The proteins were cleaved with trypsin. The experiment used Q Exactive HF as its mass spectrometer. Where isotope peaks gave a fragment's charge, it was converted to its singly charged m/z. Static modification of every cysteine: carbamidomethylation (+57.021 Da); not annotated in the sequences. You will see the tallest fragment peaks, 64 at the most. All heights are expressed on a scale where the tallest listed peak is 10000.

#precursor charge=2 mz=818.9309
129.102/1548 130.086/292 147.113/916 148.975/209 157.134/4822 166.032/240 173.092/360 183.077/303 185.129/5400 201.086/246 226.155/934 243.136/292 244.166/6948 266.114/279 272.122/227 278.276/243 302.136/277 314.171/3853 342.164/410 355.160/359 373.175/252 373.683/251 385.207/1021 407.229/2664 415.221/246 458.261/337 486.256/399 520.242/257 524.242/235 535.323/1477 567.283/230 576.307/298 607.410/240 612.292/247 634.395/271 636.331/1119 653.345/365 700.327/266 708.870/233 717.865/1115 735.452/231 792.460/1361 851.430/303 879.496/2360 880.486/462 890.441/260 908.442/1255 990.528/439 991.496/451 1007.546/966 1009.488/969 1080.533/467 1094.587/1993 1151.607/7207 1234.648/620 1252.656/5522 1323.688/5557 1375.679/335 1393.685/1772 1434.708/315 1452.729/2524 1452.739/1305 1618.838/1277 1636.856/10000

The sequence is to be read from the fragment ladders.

Precursor m/z 818.9309 at 2+ works out to 1635.847 Da neutral mass.

Here is the y series, read from the C-terminus and starting from water plus a proton (19.018):
y1 147.113: +128.095 = K
y2 244.166: +97.053 = P
y3 407.229: +163.063 = Y
y4 535.323: +128.094 = K
y5 634.395: +99.072 = V
y7 792.460: +158.065 = a gap that may be A + S, or G + T (this step gives no order)
y8 879.496: +87.036 = S
y9 1007.546: +128.050 = Q
y10 1094.587: +87.041 = S
y11 1151.607: +57.020 = G
y12 1252.656: +101.049 = T
y13 1323.688: +71.032 = A
y14 1452.729: +129.041 = E
Going from the last y ion to the whole peptide (MH+): 184.13 = a gap that may be A + L/I (this step gives no order)

b series, read from the N-terminus, starting from a proton (1.007):
b2 185.129: +184.122 = a gap that may be A + L/I (this step gives no order)
b3 314.171: +129.042 = E
b4 385.207: +71.036 = A
b5 486.256: +101.049 = T
b? 1393.685: +907.429 = a stretch that the mass alone does not identify
From the final b ion to the whole peptide (MH+ minus water): 225.16 = a gap that may be K + P (this step gives no order)

So far the sequence reads [gap 184.122]EATGSQS[gap 158.065]VKYPK, with masses in place of the unread parts.

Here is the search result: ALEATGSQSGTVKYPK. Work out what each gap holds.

- AL: calculated 184.121, observed 184.122
- GT: calculated 158.069, observed 158.065
Whole peptide: calculated 1635.847 Da, measured 1635.847.

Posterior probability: 0.99
Peak assignments: 129.102 [y1-H2O] | 130.086 [y1-NH3] | 147.113 [y1] | 157.134 [a2] | 173.092 [int AT] | 183.077 [int EA-H2O] | 185.129 [b2] | 201.086 [int EA] | 226.155 [y2-H2O] | 243.136 [int LE] | 244.166 [y2] | 302.136 [int EAT] | 314.171 [b3] | 385.207 [b4] | 407.229 [y3] | 415.221 [int LEAT] | 458.261 [a5] | 486.256 [b5] | 535.323 [y4] | 576.307 [y11++] | 612.292 [b7-H2O] | 634.395 [y5] | 653.345 [y13-H2O++] | 717.865 [y14-H2O++] | 792.460 [y7] | 879.496 [y8] | 990.528 [y9-NH3] | 1007.546 [y9] | 1094.587 [y10] | 1151.607 [y11] | 1234.648 [y12-H2O] | 1252.656 [y12] | 1323.688 [y13] | 1375.679 [b14-H2O] | 1393.685 [b14] | 1434.708 [y14-H2O] | 1452.729 [y14] | 1636.856 [p]